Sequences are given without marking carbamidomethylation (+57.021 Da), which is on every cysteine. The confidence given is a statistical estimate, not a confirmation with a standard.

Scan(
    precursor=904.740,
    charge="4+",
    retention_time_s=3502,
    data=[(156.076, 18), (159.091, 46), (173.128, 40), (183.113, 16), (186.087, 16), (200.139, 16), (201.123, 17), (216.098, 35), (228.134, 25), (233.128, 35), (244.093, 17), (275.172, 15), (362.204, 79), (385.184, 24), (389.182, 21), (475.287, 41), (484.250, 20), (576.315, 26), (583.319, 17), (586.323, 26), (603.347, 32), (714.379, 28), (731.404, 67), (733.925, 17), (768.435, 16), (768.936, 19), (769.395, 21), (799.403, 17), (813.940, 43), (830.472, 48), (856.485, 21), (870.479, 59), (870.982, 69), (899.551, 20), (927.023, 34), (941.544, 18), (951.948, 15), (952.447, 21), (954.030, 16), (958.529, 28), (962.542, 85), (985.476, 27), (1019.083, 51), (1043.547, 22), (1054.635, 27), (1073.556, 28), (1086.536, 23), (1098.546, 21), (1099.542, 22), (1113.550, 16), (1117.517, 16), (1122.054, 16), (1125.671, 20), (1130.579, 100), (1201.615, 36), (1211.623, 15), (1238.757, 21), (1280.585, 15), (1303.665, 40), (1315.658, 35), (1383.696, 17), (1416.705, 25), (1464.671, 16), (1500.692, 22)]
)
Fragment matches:
173.13	int LS-CO
183.11	int LS-H2O
186.09	int NA
200.14	int QV-CO
201.12	int LS
216.10	int TN
228.13	int QV
244.09	int DQ
275.17	y2
362.20	y3
475.29	y4
484.25	int QVQQ
603.35	y5
714.38	y6-NH3
731.40	y6
733.93	b13²⁺
813.94	b14²⁺
830.47	y7
870.48	b15²⁺
870.98	b15²⁺ isotope
927.02	b16²⁺
941.54	b8
954.03	b17-NH3²⁺
958.53	y8
962.54	b17²⁺
1019.08	b18²⁺
1054.64	b9
1073.56	y9
1113.55	y10-NH3
1125.67	b10
1130.58	y10
1201.62	y11
1238.76	b11
1315.66	y12
1416.71	y13
Top candidate: LTSRQKQVIALNNCLLALYTNAGDQVQQLSQK (prob. 99%)
Modifications: only the fixed ones
Molecular formula: C155H263N47O50S
Calculated monoisotopic mass: 3614.9203 Da
Explained intensity: 66%
Cleavages seen: 22 of 31
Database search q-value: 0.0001
From protein: Signal recognition particle subunit SRP72 (Srp72, Q5BHY9)
Position in protein: 291-322

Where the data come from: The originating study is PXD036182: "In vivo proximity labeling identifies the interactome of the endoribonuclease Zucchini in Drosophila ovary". The sample comes from Drosophila melanogaster. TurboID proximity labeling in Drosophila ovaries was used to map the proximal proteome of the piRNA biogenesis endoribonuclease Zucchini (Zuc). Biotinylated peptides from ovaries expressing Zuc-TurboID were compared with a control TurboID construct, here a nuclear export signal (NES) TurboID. Sample details: material: ovary; genotype: transgenic Zucchini-TurboID; treatment: bait: Zucchini-TurboID; extract: streptavidin-enriched biotinylated peptides. The peptides come from proteins digested with trypsin. Instrument: Orbitrap Eclipse, HCD.